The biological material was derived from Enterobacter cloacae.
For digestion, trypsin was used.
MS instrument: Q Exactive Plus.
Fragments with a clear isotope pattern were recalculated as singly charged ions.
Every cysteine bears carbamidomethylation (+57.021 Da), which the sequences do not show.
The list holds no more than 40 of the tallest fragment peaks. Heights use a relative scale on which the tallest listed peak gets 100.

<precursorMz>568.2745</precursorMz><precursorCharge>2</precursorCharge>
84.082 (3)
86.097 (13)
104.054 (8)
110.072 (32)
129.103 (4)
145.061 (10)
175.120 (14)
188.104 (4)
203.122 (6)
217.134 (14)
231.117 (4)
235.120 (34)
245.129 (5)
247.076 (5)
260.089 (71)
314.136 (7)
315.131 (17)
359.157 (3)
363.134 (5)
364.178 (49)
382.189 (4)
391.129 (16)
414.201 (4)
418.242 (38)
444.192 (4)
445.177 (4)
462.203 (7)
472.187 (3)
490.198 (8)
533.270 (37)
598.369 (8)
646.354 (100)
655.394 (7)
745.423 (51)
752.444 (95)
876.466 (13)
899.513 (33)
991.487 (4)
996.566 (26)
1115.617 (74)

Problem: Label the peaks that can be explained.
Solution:
86.097,imm(L/I)
104.054,imm(M)
145.061,b2
175.120,y1
203.122,internal MV-CO
231.117,internal MV
247.076,internal DM
260.089,b3
359.157,internal DGSV
363.134,a4
391.129,b4
418.242,y4
462.203,a5
472.187,b5-H2O
490.198,b5
533.270,y5
646.354,y6
745.423,y7
876.466,y8
991.487,y9

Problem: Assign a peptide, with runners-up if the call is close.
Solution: {"SGDMVIDGSVR": 0.99}

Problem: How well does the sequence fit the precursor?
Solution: By calculation the m/z is 568.2742, which means an error of +0.5 ppm.

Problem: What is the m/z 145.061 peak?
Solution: The peak at m/z 145.061 belongs to b2, i.e. the first 2 residues (SG), charge 1+.